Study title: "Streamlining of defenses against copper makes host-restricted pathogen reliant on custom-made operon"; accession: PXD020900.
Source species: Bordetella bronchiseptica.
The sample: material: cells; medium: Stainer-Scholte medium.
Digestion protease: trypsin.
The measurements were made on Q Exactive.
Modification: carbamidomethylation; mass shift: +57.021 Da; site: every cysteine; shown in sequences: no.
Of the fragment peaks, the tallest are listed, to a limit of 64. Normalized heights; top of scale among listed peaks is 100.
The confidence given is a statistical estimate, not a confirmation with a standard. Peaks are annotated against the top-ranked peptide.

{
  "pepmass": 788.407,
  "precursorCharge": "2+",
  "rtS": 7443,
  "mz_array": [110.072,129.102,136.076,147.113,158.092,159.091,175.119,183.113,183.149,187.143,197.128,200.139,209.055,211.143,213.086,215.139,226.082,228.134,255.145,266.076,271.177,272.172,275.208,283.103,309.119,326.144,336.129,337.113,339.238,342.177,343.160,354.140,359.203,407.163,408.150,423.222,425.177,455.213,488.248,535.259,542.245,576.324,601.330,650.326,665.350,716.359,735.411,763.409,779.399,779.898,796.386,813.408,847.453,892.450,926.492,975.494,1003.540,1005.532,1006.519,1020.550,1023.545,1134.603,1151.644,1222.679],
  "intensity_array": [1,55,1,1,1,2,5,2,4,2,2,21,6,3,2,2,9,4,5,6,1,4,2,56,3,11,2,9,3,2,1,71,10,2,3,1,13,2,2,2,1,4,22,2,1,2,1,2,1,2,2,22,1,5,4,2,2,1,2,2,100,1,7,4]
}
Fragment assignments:
1023.55  y9
354.14  b4
283.10  b3
813.41  y7
601.33  y5
200.14  internal-AK
425.18  b5
326.14  a4
359.20  y3
226.08  b2
337.11  b4-NH3
1151.64  y10
266.08  b3-NH3
209.06  b2-NH3
175.12  y1
255.15  y2-NH3
576.32  y10^2
272.17  y2
926.49  y8
183.15  internal-PL-CO
1222.68  y11
339.24  internal-KPL
211.14  internal-PL
408.15  b5-NH3
336.13  b4-H2O
1006.52  y9-NH3
650.33  b7
975.49  b10
342.18  y3-NH3
488.25  y4
763.41  b8
407.16  b5-H2O
716.36  y6
455.21  internal-PDLE
796.39  y7-NH3
213.09  internal-PD
535.26  b6-H2O
779.90  parent-NH3^2
1005.53  y9-H2O
779.40  parent-H2O^2
665.35  internal-PLPDLE
423.22  internal-PLPD
542.25  internal-PDLES
158.09  y1-NH3
271.18  internal-AAK
1134.60  y10-NH3
735.41  a8
Proposed peptide: (-17.03)-QNGAAKPLPDLESPR
Confidence: very high, 99%
Other contenders: nothing close
Calculated monoisotopic mass: 1574.8053 Da; Backbone bonds with an ion: 13 of 14; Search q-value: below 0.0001; Species: Bordetella bronchiseptica; Neutral mass: 1574.799 Da